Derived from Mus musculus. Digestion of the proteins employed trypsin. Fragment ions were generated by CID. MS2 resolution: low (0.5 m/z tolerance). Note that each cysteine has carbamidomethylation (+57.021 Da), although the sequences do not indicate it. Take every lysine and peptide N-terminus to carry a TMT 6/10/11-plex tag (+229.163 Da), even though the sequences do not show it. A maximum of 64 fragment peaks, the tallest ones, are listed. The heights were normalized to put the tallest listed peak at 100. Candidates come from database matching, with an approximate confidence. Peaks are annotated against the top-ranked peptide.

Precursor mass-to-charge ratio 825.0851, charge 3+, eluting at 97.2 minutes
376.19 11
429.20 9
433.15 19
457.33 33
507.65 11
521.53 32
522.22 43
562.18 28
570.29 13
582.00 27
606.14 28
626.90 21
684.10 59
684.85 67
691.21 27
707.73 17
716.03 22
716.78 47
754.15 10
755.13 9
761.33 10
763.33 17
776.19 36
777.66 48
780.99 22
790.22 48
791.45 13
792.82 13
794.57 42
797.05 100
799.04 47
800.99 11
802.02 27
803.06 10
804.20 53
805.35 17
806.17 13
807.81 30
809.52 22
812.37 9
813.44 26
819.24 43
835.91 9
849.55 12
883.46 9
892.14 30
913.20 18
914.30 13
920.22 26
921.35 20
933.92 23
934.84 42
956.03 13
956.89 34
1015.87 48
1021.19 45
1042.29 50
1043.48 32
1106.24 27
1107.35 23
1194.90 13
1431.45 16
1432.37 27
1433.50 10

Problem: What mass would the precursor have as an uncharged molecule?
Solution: Neutral mass = 3 × (m/z − 1.00728) = 2472.233 Da.

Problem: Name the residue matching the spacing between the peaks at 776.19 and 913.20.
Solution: A gap of 137.01 fits histidine (H), residue mass 137.06.

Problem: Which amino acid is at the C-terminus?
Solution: Lysine, K.

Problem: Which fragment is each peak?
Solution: 376.19 y1 | 433.15 y2 | 457.33 b7^2 | 521.53 b8^2 | 562.18 y3 | 570.29 b9^2 | 606.14 b4 | 626.90 b10^2 | 684.10 b11^2 | 691.21 y4 | 716.78 y10^2 | 776.19 b6 | 777.66 b12^2 | 780.99 y11^2 | 819.24 y5 | 849.55 y12^2 | 892.14 b14^2 | 913.20 b7 | 914.30 b7 isotope | 920.22 y6 | 921.35 y6 isotope | 934.84 y14^2 | 956.89 b15^2 | 1021.19 b16^2 | 1042.29 b8 | 1043.48 b8 isotope | 1431.45 y10

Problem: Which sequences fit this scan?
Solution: FGGDGLHEPLDWTQEEGK (confidence 99%)

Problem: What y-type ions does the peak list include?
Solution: y1, y2, y3, y4, y5, y6, y10, y11, y12 and y14.